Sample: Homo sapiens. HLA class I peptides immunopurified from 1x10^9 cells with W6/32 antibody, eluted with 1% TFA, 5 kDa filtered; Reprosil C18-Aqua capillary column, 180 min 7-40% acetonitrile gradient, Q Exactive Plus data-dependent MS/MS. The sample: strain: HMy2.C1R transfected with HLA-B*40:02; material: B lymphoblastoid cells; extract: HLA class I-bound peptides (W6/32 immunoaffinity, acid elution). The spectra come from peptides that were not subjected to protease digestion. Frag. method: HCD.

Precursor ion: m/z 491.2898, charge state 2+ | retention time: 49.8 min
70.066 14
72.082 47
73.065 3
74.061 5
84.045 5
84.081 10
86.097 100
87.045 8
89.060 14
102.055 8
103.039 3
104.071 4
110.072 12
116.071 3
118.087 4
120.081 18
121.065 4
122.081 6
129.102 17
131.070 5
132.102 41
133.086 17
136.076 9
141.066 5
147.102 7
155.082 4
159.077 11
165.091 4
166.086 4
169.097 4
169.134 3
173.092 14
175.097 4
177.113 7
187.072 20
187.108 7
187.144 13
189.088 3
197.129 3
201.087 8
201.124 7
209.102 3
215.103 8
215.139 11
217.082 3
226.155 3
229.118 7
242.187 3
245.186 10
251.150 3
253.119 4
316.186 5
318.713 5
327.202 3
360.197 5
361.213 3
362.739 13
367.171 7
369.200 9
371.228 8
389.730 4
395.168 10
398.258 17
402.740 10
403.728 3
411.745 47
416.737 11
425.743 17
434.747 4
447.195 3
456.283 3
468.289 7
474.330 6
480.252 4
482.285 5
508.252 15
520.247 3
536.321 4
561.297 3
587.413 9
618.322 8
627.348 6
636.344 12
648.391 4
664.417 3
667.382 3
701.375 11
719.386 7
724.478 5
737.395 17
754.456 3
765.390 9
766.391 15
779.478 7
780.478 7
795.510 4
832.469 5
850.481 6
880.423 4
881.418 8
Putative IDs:
  GEAHLKTIL 99%
Molecular formula: C44H76N12O13
Share of listed intensity explained: 43%
From protein: Deoxyribose-phosphate aldolase (DERA, Q9Y315)
Protein's organism: Homo sapiens
Observed mass: 980.565 Da
Residues the ladder does not order: G1-E2
Annotated peaks: T immonium = 74.061, E-H2O immonium = 84.045, K-NH3 immonium = 84.081, L/I immonium = 86.097, E immonium = 102.055, H immonium = 110.072, y1 = 132.102, a2 = 159.077, b2 = 187.072, y2 = 245.186, b7-H2O++ = 360.197, y6++ = 362.739, a4 = 367.171, b7++ = 369.200, b4 = 395.168, y7++ = 398.258, b8-H2O++ = 416.737, b8++ = 425.743, y4 = 474.330, p-H2O++ = 482.285, b5 = 508.252, y5 = 587.413, b6 = 636.344, b7-H2O = 719.386, y6 = 724.478, b7 = 737.395, y7 = 795.510, b8-H2O = 832.469, b8 = 850.481